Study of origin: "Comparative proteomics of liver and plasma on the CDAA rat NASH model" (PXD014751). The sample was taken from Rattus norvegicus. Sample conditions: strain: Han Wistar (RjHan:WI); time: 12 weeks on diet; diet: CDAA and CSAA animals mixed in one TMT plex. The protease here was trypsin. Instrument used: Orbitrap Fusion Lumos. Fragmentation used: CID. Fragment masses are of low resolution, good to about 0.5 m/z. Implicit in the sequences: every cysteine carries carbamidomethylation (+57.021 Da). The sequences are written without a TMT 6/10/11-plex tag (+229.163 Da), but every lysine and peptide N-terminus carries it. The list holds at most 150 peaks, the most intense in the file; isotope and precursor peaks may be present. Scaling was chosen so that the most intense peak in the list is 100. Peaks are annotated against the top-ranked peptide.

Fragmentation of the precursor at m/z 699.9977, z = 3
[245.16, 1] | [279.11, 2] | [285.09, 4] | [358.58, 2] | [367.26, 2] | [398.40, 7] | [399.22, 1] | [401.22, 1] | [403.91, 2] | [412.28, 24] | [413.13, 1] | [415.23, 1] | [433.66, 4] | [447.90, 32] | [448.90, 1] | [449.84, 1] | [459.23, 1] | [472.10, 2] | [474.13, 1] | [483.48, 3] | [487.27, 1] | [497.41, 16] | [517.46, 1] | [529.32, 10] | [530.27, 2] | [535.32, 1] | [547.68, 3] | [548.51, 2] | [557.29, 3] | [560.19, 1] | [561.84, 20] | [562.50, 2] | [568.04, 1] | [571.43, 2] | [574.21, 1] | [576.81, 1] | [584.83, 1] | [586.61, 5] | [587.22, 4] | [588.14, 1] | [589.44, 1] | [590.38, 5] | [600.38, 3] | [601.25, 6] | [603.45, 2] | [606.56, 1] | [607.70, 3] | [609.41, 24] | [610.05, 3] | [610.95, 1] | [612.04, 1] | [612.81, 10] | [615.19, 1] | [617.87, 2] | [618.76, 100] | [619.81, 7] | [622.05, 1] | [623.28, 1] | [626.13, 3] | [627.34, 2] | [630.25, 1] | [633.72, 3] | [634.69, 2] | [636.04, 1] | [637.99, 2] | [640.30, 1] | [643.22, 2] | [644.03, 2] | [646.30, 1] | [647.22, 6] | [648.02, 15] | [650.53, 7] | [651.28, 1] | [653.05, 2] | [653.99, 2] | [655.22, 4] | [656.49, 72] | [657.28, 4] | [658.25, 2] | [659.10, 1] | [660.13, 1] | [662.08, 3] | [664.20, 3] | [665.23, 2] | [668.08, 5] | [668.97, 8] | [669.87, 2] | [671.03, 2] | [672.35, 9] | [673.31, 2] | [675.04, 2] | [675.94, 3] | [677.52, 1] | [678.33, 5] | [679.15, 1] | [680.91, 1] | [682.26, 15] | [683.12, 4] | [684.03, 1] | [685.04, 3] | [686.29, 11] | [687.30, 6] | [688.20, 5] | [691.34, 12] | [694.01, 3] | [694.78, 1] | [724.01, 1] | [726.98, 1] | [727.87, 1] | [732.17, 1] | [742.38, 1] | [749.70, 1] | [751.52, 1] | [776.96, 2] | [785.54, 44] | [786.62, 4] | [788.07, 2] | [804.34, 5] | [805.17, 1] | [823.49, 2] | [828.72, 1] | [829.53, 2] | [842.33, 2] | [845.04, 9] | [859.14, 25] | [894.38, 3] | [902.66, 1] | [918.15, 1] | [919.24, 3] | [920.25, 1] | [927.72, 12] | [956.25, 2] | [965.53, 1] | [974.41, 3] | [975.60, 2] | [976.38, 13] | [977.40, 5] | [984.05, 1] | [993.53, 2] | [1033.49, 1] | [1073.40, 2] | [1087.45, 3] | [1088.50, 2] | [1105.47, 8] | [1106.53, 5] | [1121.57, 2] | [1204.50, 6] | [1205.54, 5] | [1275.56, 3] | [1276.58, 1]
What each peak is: 529.32 is y4, 804.34 is y6, 976.38 is y8, 1105.47 is y9, 1204.50 is y10, 1275.56 is y11, 557.29 is b3, 686.29 is b4, 823.49 is b5, 412.28 is b5²⁺, 894.38 is b6, 447.90 is b6²⁺, 993.53 is b7, 497.41 is b7²⁺, 561.84 is b8²⁺, 590.38 is b9²⁺, 648.02 is b10²⁺, 785.54 is b12²⁺, 859.14 is b13²⁺, 927.72 is b14²⁺, 618.76 is b14³⁺, 656.49 is b15³⁺, 530.27 is y4 isotope, 687.30 is b4 isotope, 805.17 is y6 isotope, 977.40 is y8 isotope, 1106.53 is y9 isotope, 1205.54 is y10 isotope, 1276.58 is y11 isotope
ID: QQAEHAVEGDCDFHIL, probability 99%
Theoretical neutral mass: 2096.9788 Da | Precursor error: -3.6 ppm | Explained intensity: 58% | Taxon: Rattus norvegicus | Cleavage: one end was not made by the enzyme | Residues whose order the peaks leave open: Q1-A3, C11-D12